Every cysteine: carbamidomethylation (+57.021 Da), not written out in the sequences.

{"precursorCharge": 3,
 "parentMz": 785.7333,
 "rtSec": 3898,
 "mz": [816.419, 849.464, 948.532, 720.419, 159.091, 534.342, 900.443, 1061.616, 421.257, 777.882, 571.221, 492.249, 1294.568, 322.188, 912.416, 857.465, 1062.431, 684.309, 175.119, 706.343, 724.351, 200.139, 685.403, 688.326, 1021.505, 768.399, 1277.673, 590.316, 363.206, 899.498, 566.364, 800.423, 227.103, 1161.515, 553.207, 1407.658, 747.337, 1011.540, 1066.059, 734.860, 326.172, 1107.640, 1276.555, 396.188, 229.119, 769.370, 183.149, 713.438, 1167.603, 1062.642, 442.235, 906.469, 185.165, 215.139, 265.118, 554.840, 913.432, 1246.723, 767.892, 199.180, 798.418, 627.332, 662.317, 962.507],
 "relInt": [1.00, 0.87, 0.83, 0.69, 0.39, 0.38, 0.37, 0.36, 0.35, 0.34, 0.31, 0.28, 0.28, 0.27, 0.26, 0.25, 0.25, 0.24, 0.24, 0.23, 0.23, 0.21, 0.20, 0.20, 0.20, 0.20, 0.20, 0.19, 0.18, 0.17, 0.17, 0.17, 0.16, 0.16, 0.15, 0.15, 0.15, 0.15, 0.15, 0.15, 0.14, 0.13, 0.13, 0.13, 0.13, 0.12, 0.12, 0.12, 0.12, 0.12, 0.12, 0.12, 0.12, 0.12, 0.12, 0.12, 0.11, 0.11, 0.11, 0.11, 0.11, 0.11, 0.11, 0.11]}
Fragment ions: 175.12 = y1 +R; 322.19 = y2 +F; 421.26 = y3 +V; 534.34 = y4 +I; 720.42 = y5 +W; 849.46 = y6 +E; 948.53 = y7 +V; 1061.62 = y8 +I; 767.89 = y12++; 816.42 = y13++ +P; 265.12 = b2 +YT; 724.35 = b7; 1294.57 = b12; 1407.66 = b13 +I; 706.34 = b7-H2O; 900.44 = b9-H2O; 1276.56 = b12-H2O; 215.14 = int(LT); 229.12 = int(VE); 571.22 = int(PPCSE); 159.09 = immonium W; 768.40 = y12++ iso1
Candidates:
1. YTGSLTTPPCSEIVEWIVFR | 90%
Elemental formula: C108H163N25O32S
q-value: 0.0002
From protein: Receptor-type tyrosine-protein phosphatase gamma (PTPRG, P23470)
Residues: 252-271
Taxon: Homo sapiens
Observed mass: 2354.178 Da
Residues the ladder does not order: Y1-T2, G3-T7, P9-E12

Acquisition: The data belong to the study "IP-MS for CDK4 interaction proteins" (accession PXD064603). Species of origin: Homo sapiens. Conditions of this sample: strain: HEK-293T; material: cells; genotype: Flag-CDK4 overexpression; treatment: anti-Flag immunoprecipitation; time: 48 h after transfection; extract: Flag M2-agarose pull-down, SDS-PAGE. The protease used was trypsin. Measured on Orbitrap Fusion Lumos (HCD).